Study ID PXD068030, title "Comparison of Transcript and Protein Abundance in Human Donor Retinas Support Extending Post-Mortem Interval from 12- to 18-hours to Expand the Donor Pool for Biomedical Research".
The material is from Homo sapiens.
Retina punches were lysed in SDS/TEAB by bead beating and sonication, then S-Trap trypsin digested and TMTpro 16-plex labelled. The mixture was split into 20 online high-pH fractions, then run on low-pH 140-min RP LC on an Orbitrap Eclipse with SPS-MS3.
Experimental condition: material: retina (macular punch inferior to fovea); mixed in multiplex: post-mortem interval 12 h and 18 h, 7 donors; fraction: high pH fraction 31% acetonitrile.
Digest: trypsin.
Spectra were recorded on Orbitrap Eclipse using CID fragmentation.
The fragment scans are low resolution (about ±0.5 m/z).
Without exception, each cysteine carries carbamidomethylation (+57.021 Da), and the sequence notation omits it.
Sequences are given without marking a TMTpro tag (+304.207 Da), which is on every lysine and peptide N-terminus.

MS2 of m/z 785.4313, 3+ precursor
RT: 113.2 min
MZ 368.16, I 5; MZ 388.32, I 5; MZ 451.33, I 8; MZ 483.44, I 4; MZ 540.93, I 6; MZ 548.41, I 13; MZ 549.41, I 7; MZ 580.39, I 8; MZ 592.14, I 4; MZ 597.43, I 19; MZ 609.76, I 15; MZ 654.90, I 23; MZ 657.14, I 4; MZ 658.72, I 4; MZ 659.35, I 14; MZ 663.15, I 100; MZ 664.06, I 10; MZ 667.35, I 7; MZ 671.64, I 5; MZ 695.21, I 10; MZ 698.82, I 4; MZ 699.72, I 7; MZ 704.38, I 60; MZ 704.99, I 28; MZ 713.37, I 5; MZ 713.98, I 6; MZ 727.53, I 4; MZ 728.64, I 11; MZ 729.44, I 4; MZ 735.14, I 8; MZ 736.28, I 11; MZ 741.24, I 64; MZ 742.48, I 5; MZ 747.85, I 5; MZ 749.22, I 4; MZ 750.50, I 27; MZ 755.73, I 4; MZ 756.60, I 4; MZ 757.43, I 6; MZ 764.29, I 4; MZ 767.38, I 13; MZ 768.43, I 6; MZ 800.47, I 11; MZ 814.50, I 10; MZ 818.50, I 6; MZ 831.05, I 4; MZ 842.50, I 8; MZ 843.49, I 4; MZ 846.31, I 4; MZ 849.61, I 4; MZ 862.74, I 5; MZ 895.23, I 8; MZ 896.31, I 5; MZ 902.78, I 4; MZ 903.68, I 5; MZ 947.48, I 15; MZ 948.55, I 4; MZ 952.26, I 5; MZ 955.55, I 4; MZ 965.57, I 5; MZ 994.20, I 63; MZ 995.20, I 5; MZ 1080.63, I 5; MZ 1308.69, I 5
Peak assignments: 368.16 = y3 +N(deam)FS, 800.47 = y4 +K, 947.48 = y5 +F, 818.50 = b5, 965.57 = b6 +F, 1080.63 = b7 +D, 540.93 = b7^2+, 597.43 = b8^2+ +L, 1308.69 = b9 +D, 654.90 = b9^2+, 704.38 = b10^2+ +V, 994.20 = b12^2+ +FK, 695.21 = y9^2+ or b10-18^2+, 948.55 = y5 M+1
Rank 1: LLDTAFDLDVFKN(deam)FS, probability 0.85; alternatively none of these, probability 0.15
Modifications: deamidation on N13
Precursor mass error: +0.8 ppm
Backbone bonds with an ion: 8 of 14
Protein match: 2-oxoglutarate dehydrogenase complex component E1 (OGDH, Q02218)
Protein's organism: Homo sapiens
Precursor neutral mass: 2353.272 Da